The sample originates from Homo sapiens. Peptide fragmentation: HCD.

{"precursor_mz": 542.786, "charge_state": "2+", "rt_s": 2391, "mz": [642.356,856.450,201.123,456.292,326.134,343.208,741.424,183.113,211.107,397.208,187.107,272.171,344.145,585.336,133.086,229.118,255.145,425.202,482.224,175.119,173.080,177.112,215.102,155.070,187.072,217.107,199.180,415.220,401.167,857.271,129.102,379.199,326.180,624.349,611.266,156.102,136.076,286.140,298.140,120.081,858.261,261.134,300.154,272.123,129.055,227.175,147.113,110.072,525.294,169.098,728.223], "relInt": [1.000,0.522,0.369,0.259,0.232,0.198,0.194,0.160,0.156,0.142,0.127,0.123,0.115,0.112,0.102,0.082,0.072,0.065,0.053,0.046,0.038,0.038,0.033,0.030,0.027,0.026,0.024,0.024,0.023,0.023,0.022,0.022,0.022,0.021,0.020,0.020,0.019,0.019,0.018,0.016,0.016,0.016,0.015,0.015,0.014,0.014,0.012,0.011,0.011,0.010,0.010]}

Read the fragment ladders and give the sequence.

The precursor m/z of 542.786 at charge 2+ translates to a neutral mass of 1083.557 Da.

Start at 19.018 (water plus a proton) and follow the y series from the C-terminus:
y1 175.119: +156.101 = R
y2 272.171: +97.052 = P
y3 343.208: +71.037 = A
y4 456.292: +113.084 = L/I
y5 585.336: +129.044 = E
y6 642.356: +57.020 = G
y7 741.424: +99.068 = V
y8 856.450: +115.026 = D
Remaining mass between the last y ion and MH+: 228.11 = a gap (could be D + L/I, or E + V, in either order)

In the b series, reading runs from the N-terminus and begins at a proton (1.007):
b2 229.118: +228.111 = a gap (could be D + L/I, or E + V, or M + P, in either order)
b3 344.145: +115.027 = D

Combined: (228.111 Da)DVGELAPR. These steps give only the mass of each gap. Any L could be I.

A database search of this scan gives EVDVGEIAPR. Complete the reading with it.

228.111 = EV (calculated 228.111)
The peptide's calculated mass is 1083.556 Da.

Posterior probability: 99%
Peak identities:
| m/z | ion |
|---|---|
| 169.098 | AP internal |
| 175.119 | y1 |
| 187.072 | GE internal |
| 187.107 | VD-28 internal |
| 201.123 | a2 |
| 211.107 | b2-18 |
| 215.102 | VD internal |
| 229.118 | b2 |
| 255.145 | y2-17 |
| 272.123 | DVG internal |
| 272.171 | y2 |
| 286.140 | VGE internal |
| 300.154 | GEI internal |
| 326.134 | b3-18 |
| 326.180 | y3-17 |
| 343.208 | y3 |
| 344.145 | b3 |
| 401.167 | DVGE internal |
| 425.202 | b4-18 |
| 456.292 | y4 |
| 482.224 | b5-18 |
| 585.336 | y5 |
| 611.266 | b6-18 |
| 624.349 | y6-18 |
| 642.356 | y6 |
| 741.424 | y7 |
| 856.450 | y8 |